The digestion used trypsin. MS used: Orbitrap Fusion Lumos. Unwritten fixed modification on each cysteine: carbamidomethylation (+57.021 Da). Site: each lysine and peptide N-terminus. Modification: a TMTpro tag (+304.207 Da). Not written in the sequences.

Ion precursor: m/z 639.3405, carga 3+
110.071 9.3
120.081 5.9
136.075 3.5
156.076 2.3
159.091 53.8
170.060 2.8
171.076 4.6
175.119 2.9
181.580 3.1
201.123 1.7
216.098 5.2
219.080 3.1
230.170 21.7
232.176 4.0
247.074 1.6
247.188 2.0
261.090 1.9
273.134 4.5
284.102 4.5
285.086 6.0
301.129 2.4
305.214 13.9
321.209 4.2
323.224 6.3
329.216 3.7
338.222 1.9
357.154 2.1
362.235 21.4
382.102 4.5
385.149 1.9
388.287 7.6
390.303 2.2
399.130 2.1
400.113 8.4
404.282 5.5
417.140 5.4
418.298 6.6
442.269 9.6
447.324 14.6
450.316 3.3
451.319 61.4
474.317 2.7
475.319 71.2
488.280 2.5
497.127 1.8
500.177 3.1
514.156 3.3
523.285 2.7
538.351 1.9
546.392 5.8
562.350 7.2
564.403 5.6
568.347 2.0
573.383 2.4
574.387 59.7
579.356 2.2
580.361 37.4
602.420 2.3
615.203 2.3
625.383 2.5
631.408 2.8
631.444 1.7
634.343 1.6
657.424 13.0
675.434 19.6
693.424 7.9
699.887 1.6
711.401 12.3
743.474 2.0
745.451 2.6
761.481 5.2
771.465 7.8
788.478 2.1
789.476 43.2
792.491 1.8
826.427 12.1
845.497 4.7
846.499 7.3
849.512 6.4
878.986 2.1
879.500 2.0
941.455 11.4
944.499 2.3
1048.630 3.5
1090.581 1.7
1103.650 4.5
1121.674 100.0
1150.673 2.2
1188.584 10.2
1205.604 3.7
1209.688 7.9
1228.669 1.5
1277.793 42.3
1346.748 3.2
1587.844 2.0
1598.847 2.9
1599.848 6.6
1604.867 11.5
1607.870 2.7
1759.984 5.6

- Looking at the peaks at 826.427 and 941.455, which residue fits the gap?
  It works out to 115.028, which fits aspartate (D) (residue mass 115.027).

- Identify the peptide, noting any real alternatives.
  GIVTNWDDMEK
Confidence: 0.99

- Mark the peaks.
  y1 451.319
y2 580.361
y3 711.401
y4 826.427
y5 941.455
b1 362.235
b2 475.319
b3 574.387
b4 675.434
b5 789.476
b7 1090.581
b8 1205.604
y2-H2O 562.350
b4-H2O 657.424
b5-H2O 771.465
b8-NH3 1188.584
a2 447.324
a3 546.392
a5 761.481
internal-VT 201.123
internal-TN 216.098
internal-DM-CO 219.080
internal-DM 247.074
internal-ME 261.090
internal-NW-CO 273.134
internal-NW 301.129
internal-WDD 417.140
imm. W 159.091
cleaved tag 305.214

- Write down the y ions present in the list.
  y1, y2, y3, y4 and y5.

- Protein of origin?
  Actin, cytoplasmic 2 (Actg1, P63260), residues 74 to 84 (other genes whose proteins hold it: 1).